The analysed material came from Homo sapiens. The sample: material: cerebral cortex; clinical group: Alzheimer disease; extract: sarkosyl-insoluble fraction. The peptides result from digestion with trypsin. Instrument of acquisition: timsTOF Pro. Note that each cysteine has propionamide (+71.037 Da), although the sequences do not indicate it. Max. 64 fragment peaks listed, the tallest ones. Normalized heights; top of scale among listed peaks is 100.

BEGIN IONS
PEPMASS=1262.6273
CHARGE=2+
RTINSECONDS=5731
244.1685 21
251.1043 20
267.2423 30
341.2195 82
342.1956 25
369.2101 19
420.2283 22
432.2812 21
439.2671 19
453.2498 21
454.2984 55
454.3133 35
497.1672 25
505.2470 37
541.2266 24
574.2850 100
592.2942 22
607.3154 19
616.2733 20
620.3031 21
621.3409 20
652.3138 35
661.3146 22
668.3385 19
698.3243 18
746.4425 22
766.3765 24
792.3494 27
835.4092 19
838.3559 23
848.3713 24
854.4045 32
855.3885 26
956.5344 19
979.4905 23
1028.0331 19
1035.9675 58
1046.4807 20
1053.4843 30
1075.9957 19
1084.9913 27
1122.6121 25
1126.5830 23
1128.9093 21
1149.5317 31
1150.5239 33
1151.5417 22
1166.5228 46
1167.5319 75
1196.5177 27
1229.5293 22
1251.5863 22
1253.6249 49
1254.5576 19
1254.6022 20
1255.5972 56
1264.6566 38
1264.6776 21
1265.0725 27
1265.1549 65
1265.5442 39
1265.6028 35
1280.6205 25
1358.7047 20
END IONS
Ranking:
#1 LINLPEDYSSLINQASNFSCPK (prob. 0.90)
Precursor mass error: +3.4 ppm; Explained intensity: 23%; Cleavages seen: 7 of 21; Taxon: Homo sapiens; Measured neutral mass: 2523.240 Da
Fragment assignments: 244.1685 y(2); 505.2470 y(4); 652.3138 y(5); 1166.5228 y(10); 1035.9675 y(18)(2+); 1149.5317 y(20)(2+); 341.2195 b(3); 454.2984 b(4); 1358.7047 b(12); 1253.6249 precursor-H2O(2+)